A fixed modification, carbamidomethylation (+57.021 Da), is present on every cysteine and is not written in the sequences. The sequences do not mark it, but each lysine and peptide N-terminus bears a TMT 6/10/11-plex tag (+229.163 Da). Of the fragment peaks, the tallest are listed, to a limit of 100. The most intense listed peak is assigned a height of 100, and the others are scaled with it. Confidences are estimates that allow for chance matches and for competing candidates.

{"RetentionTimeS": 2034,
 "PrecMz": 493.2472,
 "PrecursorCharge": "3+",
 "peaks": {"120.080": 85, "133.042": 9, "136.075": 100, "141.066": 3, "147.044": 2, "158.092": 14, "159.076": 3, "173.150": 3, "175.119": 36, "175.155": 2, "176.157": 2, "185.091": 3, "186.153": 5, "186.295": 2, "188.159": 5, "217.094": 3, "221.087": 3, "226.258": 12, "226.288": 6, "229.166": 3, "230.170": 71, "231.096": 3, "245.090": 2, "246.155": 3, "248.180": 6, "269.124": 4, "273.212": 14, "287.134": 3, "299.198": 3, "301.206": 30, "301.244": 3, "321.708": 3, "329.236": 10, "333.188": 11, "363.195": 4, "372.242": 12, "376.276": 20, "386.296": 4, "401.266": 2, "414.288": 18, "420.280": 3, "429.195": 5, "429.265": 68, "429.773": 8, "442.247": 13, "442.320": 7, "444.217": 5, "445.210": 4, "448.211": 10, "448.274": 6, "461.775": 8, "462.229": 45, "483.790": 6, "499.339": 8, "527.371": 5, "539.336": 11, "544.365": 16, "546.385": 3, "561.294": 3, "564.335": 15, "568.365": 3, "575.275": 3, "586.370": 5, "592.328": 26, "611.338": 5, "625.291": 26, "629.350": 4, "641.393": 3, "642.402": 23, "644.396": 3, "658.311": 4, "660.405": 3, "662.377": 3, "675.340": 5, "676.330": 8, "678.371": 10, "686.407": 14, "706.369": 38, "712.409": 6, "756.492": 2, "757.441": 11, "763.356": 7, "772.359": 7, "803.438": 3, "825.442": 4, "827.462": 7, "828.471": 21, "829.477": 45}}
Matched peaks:
y1 175.119
y4 462.229
y5 625.291
y6 772.359
b1 301.206
b2 372.242
b3 429.265
b4 592.328
b5 706.369
y1-NH3 158.092
y2-NH3 287.134
y4-H2O 444.217
a1 273.212
a3 401.266
a4 564.335
a5 678.371
int. GT-H2O 141.066
int. GT 159.076
int. TE 231.096
immonium F 120.080
immonium Y 136.075
intact tag 230.170
Sequences that fit:
#1 AAGYNFYGTER [0.99]
PTMs: only the fixed ones | Monoisotopic mass: 1476.7200 Da | Mass error: -0.2 ppm | Intensity explained: 57% | Bond coverage: 8 of 10 | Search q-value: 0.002 | Protein's organism: Homo sapiens | Observed mass: 1476.720 Da

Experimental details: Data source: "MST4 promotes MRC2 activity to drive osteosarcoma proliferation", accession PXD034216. The biological source of the sample is Homo sapiens. Digestion of the proteins employed trypsin. Instrument used: Orbitrap Fusion. Fragmentation used: HCD.